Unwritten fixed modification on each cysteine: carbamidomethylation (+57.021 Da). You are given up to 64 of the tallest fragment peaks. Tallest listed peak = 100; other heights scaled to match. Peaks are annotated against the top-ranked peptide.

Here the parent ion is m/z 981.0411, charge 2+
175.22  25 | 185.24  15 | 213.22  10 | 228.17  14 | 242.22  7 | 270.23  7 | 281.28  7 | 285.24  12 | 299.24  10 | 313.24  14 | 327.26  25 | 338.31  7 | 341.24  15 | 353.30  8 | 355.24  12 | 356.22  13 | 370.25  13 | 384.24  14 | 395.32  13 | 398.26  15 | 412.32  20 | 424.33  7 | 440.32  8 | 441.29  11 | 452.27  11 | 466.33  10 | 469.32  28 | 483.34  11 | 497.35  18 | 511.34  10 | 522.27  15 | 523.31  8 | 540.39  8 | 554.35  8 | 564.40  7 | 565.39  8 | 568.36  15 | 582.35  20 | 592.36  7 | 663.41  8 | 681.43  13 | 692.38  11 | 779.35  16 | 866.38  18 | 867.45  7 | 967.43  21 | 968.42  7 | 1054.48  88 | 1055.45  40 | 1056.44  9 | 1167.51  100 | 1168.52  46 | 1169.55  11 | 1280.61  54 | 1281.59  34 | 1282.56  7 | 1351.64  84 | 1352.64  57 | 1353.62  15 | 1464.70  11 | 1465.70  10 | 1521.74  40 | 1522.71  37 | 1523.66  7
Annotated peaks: 175.22 (y1), 522.27 (y4), 692.38 (y6), 779.35 (y7), 866.38 (y8), 967.43 (y9), 1054.48 (y10), 1167.51 (y11), 1280.61 (y12), 1351.64 (y13), 1464.70 (y14), 1521.74 (y15), 213.22 (b2), 270.23 (b3), 327.26 (b4), 440.32 (b5), 497.35 (b6), 681.43 (b8), 592.36 (b7-H2O), 663.41 (b8-H2O), 185.24 (a2), 242.22 (a3), 299.24 (a4), 412.32 (a5), 469.32 (a6), 582.35 (a7), 867.45 (y8 isotope), 968.42 (y9 isotope), 1055.45 (y10 isotope), 1168.52 (y11 isotope), 1281.59 (y12 isotope), 1352.64 (y13 isotope), 1465.70 (y14 isotope), 1522.71 (y15 isotope)
Top hit: VLGGIGIAIISTSSGIMTDR
Estimated confidence: near certain
Calculated monoisotopic mass: 1960.0663 Da
Explained intensity: 74%
Bond coverage: 15 of 19
Residues whose order the peaks leave open: V1-L2, G15-I16, M17-D19

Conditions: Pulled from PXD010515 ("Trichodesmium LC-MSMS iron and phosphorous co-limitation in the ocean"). Material from Trichodesmium erythraeum IMS101 was analysed. The sample: strain: IMS101. Enzyme: trypsin. The peptides were measured on Orbitrap Fusion. Fragments were measured at unit resolution, so match them within 0.5 m/z.